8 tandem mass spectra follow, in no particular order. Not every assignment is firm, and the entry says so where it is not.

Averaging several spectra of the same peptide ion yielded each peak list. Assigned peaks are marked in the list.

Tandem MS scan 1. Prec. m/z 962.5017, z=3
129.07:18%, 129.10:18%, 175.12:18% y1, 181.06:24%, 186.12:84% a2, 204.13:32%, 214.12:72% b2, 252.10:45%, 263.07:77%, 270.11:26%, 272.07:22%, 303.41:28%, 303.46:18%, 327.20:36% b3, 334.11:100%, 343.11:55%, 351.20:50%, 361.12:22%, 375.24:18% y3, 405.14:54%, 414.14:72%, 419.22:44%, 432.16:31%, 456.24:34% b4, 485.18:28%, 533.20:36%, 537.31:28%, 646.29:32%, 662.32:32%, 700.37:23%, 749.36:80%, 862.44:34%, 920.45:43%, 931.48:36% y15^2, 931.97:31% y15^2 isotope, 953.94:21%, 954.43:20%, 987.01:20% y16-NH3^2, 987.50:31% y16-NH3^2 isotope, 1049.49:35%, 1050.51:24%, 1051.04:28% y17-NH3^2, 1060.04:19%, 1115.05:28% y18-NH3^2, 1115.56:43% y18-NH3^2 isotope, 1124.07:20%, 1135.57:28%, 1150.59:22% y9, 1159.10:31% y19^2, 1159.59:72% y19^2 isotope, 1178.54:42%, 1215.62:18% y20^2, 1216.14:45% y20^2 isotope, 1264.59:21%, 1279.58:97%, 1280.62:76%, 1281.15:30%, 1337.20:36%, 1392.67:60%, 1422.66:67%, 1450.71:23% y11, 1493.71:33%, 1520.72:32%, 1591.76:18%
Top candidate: NVLELAQQQGLQIHYQYQLQDLSR
Match probability: 0.90
Alternative assignments: none close
Mods: none

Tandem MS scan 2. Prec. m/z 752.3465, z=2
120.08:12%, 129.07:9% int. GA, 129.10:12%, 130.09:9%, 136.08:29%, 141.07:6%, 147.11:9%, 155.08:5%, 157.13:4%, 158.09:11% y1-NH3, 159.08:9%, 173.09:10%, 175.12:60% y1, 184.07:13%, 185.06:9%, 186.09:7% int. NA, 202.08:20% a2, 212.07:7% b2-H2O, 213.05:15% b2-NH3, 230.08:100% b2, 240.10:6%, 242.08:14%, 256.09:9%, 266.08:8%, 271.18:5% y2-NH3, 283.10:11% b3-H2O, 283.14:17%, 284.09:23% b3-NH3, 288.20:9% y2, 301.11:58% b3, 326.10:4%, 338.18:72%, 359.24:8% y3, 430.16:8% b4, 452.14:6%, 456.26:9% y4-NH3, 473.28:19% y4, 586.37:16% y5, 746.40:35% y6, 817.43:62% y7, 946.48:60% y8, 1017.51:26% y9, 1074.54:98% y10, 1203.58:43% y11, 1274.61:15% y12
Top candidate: NDAEGAEAC(cam)INAIR
Match probability: 0.99
Alternative assignments: none close
Mods: carbamidomethylation on C9; Protein's organism: Escherichia coli

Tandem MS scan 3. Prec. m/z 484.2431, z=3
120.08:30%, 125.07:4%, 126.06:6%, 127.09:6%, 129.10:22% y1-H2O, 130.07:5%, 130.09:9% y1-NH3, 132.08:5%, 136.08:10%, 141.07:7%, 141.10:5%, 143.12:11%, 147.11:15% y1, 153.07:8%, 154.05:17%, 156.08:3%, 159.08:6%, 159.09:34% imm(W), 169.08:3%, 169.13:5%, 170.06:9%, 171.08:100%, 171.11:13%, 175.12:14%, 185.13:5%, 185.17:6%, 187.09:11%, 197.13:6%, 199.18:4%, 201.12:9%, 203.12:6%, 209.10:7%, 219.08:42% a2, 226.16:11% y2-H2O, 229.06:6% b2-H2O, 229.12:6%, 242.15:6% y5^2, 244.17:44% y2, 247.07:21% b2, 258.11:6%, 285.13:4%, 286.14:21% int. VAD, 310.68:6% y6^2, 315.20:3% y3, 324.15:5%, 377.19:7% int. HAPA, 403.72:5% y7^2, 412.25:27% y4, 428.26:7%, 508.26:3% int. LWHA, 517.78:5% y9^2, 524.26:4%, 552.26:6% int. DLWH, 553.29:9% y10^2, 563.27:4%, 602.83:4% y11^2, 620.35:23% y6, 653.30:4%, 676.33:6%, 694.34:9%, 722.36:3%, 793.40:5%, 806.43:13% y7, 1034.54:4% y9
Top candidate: N(deam)MVADLWHAPAPK
Match probability: 0.99
Alternative assignments: none close
Mods: deamidation on N1

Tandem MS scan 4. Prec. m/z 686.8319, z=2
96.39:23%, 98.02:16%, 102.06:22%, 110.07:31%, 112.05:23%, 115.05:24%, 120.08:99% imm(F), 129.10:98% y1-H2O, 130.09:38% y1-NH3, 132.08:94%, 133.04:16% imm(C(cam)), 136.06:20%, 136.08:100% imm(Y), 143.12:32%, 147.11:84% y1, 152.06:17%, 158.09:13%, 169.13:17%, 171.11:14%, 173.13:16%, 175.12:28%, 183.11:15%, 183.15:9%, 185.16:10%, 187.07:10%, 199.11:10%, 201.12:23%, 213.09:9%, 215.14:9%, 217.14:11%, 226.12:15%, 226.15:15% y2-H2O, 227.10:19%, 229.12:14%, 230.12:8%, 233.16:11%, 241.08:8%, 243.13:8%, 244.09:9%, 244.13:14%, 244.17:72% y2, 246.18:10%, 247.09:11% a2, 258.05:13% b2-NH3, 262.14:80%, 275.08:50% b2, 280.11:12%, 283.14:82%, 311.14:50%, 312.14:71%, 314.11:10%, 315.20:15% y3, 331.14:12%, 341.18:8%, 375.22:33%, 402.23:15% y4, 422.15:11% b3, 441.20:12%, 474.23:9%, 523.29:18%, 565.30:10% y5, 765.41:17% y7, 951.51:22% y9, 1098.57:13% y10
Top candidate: NC(cam)FSVSLYSAPK
Match probability: 0.99
Alternative assignments: none close
Mods: carbamidomethylation on C2; Protein's organism: Escherichia coli

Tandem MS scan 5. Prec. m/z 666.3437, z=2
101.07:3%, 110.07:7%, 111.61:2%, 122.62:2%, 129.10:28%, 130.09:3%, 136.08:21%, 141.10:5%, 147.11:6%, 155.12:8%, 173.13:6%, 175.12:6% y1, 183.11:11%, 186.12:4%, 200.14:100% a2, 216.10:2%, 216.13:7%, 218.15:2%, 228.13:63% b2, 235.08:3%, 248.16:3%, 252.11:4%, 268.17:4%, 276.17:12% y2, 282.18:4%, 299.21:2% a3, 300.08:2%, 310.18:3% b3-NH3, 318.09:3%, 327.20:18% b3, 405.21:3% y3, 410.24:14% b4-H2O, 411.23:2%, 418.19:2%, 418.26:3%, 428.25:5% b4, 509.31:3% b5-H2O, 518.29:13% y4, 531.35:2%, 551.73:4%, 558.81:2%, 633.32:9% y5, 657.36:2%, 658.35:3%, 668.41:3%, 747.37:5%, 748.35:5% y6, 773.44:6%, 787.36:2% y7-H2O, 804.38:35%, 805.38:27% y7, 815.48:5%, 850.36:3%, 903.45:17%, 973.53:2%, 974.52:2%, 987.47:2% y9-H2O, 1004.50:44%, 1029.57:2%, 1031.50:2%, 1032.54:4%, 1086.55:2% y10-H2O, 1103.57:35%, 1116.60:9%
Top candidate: NIVTVGN(deam)DIETR
Match probability: 0.55
Alternative assignments: N(deam)IVTVGNDIETR (confidence 0.40)
Protein's organism: Escherichia coli

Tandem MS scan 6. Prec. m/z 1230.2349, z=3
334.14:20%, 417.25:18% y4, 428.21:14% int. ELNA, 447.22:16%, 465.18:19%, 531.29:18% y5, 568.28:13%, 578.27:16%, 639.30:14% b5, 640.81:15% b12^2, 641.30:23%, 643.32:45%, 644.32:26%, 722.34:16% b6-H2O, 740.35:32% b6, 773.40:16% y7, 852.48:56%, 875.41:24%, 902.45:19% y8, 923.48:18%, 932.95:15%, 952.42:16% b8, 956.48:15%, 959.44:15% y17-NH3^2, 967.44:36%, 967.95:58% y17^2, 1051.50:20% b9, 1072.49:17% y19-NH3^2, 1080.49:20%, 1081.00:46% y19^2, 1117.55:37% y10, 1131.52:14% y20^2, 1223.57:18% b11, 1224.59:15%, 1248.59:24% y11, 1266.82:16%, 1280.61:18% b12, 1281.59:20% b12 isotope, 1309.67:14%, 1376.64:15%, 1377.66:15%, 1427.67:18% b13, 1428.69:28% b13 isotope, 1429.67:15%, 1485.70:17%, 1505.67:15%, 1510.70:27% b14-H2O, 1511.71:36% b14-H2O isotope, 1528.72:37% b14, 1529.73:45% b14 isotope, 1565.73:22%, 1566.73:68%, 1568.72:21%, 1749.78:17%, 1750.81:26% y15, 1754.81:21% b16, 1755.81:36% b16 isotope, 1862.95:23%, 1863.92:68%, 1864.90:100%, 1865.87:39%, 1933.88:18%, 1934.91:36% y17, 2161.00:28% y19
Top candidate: PAWHFTPDVTAGFTPEPSPFEQ(deam)MSQEELNAQAK
Match probability: 0.98
Alternative assignments: none close
Mods: deamidation on Q22; Protein's organism: Escherichia coli

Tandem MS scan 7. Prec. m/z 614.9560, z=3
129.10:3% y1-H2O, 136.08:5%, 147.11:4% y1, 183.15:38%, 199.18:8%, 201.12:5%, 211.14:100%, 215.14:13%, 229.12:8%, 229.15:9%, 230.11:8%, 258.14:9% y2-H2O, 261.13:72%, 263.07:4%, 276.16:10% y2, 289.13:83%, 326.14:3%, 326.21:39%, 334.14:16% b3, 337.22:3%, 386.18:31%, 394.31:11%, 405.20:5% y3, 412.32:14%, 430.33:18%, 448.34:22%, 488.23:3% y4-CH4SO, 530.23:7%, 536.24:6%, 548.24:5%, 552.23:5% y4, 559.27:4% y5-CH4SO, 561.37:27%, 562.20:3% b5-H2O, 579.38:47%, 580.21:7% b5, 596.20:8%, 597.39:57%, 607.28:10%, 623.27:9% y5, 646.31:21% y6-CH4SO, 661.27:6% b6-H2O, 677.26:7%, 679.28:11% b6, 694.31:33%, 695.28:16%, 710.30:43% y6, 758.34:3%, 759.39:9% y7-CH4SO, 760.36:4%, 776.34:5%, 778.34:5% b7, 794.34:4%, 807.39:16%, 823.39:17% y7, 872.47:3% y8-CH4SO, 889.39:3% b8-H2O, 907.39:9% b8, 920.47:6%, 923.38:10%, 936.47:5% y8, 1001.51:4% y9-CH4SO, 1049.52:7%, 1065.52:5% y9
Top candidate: M(ox)SVMDVVELISAM(ox)EEK
Match probability: 0.85
Alternative assignments: MSVM(ox)DVVELISAM(ox)EEK (confidence 0.10)
Mods: oxidation on M1 and oxidation on M13; Protein's organism: Escherichia coli

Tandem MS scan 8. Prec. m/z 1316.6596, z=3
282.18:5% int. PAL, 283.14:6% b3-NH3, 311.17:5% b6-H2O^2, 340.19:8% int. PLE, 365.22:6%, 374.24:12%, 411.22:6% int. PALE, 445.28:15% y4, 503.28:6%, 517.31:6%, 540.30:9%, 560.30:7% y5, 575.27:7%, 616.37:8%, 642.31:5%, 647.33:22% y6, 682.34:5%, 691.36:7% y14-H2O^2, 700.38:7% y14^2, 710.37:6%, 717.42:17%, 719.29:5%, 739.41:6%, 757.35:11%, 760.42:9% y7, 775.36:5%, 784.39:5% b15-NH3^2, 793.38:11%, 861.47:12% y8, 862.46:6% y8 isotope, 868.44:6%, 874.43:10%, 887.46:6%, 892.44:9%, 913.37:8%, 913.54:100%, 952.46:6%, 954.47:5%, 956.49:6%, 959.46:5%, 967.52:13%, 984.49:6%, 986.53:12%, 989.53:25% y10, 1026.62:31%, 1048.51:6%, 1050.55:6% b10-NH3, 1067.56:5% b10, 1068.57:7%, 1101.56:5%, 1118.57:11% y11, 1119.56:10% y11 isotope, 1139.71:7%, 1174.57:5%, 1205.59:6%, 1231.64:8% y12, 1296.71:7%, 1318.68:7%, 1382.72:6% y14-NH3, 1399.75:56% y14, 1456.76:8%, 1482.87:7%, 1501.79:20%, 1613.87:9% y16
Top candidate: NGKPLEVEVTLDTSTSSSASAEMITPALEGATLSDGQLK
Match probability: 0.90
Alternative assignments: none close
Mods: none; Protein's organism: Escherichia coli

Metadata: Taxon: Escherichia coli. Which fragmentation method? HCD.